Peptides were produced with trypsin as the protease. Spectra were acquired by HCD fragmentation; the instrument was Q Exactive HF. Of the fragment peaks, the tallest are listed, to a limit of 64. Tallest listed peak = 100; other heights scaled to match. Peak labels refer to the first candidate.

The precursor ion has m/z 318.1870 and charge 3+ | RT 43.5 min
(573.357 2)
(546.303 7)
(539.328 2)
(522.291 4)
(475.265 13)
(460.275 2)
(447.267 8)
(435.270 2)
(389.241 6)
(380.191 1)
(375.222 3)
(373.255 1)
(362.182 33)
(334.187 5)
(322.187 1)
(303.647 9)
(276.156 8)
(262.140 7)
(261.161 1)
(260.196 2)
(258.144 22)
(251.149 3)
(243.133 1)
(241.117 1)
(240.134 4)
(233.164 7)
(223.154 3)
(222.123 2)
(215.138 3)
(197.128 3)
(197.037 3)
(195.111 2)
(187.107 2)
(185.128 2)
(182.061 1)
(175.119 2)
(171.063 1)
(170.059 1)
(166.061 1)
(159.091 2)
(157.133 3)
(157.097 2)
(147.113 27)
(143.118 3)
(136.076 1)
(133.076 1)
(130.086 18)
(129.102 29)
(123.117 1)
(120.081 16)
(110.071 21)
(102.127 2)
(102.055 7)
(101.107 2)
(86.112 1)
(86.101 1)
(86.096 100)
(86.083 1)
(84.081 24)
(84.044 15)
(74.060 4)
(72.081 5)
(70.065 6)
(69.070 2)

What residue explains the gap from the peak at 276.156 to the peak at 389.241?
The separation is 113.085, consistent with leucine or isoleucine (L/I) at residue mass 113.084.

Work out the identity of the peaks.
ion	m/z
y1(2+)	74.06
immonium E-H2O	84.04
immonium K-NH3	84.08
immonium L/I	86.10
immonium K	101.11
a1	102.06
immonium H	110.07
y1-H2O	129.10
y1-NH3	130.09
y1	147.11
int. IA-CO	157.13
int. IA	185.13
a2	215.14
int. LH-CO	223.15
b2	243.13
int. LH	251.15
y2-H2O	258.14
y2	276.16
int. HIA	322.19
b3-H2O	362.18
b3	380.19
y3	389.24
int. LHIA	435.27
y4	460.28
b4-H2O	475.27
b5-H2O	546.30
y5	573.36

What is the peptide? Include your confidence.
ELHIALEK [very strong, 99%]

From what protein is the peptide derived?
Proton-coupled zinc antiporter SLC30A5 (SLC30A5, Q8TAD4, Homo sapiens), residues 659 to 666.

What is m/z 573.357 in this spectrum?
The peak at m/z 573.357 is the ion y5, which here means the last 5 residues (IALEK), charge 1+.

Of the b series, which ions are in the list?
b2 and b3.